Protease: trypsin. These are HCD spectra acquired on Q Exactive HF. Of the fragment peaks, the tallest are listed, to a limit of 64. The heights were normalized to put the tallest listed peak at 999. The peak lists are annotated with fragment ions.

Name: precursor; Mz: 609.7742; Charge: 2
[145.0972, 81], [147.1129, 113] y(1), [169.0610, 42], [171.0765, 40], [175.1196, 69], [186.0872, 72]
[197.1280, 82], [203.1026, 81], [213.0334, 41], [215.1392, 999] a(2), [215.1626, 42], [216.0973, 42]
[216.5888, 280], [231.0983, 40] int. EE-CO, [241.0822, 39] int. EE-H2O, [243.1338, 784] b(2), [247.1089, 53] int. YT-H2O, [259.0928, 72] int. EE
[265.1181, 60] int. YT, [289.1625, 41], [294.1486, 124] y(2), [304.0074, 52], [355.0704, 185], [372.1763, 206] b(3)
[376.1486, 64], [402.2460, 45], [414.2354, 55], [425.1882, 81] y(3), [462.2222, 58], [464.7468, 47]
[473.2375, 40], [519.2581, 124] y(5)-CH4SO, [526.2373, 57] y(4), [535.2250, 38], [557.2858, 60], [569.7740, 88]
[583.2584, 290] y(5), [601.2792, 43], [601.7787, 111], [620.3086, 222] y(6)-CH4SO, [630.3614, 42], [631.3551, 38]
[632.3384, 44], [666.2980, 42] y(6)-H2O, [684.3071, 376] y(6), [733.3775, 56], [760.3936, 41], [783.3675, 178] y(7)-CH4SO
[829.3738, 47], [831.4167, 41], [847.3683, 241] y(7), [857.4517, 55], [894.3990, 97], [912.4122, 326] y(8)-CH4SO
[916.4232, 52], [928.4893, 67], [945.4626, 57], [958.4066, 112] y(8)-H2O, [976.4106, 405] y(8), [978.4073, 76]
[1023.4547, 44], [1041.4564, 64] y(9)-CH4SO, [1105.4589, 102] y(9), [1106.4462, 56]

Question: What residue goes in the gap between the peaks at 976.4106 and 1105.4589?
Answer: A difference of 129.0483 is observed; it matches glutamate (E), residue mass 129.0426.

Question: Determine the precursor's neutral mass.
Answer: By the relation M = (m/z − 1.00728) × 2, M is 1217.534 Da.

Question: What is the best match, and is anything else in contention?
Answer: LEEYTGTMM(+15.99)K
P(correct): 95%